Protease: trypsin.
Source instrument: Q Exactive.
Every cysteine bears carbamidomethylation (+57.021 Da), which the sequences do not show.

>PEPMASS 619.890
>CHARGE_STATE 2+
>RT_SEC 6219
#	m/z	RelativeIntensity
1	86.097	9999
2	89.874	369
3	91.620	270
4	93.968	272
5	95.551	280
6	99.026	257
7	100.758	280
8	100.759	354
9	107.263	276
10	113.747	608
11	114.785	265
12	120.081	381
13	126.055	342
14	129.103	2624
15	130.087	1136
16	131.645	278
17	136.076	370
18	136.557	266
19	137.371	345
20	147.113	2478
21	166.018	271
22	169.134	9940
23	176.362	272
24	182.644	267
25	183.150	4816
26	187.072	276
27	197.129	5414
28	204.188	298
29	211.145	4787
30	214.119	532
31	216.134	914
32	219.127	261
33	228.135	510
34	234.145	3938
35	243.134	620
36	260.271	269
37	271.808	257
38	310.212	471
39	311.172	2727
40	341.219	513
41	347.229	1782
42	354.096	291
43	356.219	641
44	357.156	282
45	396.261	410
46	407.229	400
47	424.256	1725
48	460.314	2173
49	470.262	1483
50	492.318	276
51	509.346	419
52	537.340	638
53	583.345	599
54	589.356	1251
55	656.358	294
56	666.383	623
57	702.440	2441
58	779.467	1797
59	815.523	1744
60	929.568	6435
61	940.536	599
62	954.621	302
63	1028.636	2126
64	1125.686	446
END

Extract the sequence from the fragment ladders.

Neutral mass 1237.765 Da (precursor m/z 619.890, 2+).

y series, C-terminal residue first, counted from water plus a proton (19.018):
y1 147.113: +128.095 = K
y2 234.145: +87.032 = S
y3 347.229: +113.084 = L/I
y4 460.314: +113.085 = L/I
y5 589.356: +129.042 = E
y6 702.440: +113.084 = L/I
y7 815.523: +113.083 = L/I
y8 929.568: +114.045 = N
y9 1028.636: +99.068 = V
y10 1125.686: +97.050 = P
MH+ - last y ion: 113.09 = L/I

b ladder from the N-terminus, baseline proton = 1.007:
b2 211.145: +210.138 = maybe L/I + P; order not shown
b3 310.212: +99.067 = V
b4 424.256: +114.044 = N
b5 537.340: +113.084 = L/I
b7 779.467: +242.127 = maybe E + L/I, or K + N; order not shown

The peptide in the match is LPVNLLELLSK, at 1237.765 Da by calculation. The steps do not tell L from I, so the letters chosen there are not shown by the ladders.

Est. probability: 99%
Fragment ions:
86.10,imm. L/I
129.10,y1-H2O
130.09,y1-NH3
147.11,y1
169.13,int. PV-CO
183.15,a2
197.13,int. PV
211.15,b2
214.12,int. VN
216.13,y2-H2O
228.14,int. NL
234.15,y2
243.13,int. LE
310.21,b3
311.17,int. PVN
341.22,int. NLL
347.23,y3
356.22,int. LLE
396.26,a4
407.23,b4-NH3
424.26,b4
460.31,y4
470.26,int. NLLE
509.35,a5
537.34,b5
589.36,y5
666.38,int. PVNLLE
702.44,y6
779.47,b7
815.52,y7
929.57,y8
1028.64,y9
1125.69,y10